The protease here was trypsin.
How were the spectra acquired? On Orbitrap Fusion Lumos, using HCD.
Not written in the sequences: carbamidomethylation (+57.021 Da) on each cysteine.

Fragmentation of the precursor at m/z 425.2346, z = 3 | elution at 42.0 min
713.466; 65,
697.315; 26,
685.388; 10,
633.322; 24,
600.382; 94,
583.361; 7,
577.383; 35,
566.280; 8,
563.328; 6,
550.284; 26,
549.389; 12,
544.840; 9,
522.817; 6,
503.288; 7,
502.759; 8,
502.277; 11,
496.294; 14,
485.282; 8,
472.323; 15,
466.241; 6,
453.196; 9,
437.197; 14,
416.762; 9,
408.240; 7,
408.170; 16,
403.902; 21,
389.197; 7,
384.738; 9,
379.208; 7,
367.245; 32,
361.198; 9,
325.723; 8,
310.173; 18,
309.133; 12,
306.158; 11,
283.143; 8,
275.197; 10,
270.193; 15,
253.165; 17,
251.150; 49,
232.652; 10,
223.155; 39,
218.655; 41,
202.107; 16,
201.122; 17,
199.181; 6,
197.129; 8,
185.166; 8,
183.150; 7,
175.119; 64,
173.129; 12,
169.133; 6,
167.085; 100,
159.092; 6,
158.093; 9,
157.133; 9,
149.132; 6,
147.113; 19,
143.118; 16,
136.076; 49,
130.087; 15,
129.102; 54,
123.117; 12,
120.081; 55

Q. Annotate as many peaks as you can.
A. 175.119 y1 | 577.383 b5 | 367.245 b3 | 550.284 y4 | 697.315 y5 | 633.322 y5-CH4SO | 403.902 p-CH4SO+++ | 253.165 b2-NH3 | 270.193 b2 | 437.197 y3 | 549.389 a5 | 306.158 y2 | 232.652 b4++ | 158.093 y1-NH3 | 502.759 y8++

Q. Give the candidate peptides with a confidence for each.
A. LRPPIM[Oxidation]IMMR (high, 85%); else LRPPIMIM[Oxidation]MR (very low, 10%)
Positional isomers that this scan does not fully resolve.

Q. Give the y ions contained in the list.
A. y1, y2, y3, y4, y5 and y8.

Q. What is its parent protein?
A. Lanosterol 14-alpha demethylase (CYP51A1, Q16850), residues 379 to 388.

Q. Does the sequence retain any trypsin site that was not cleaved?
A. No.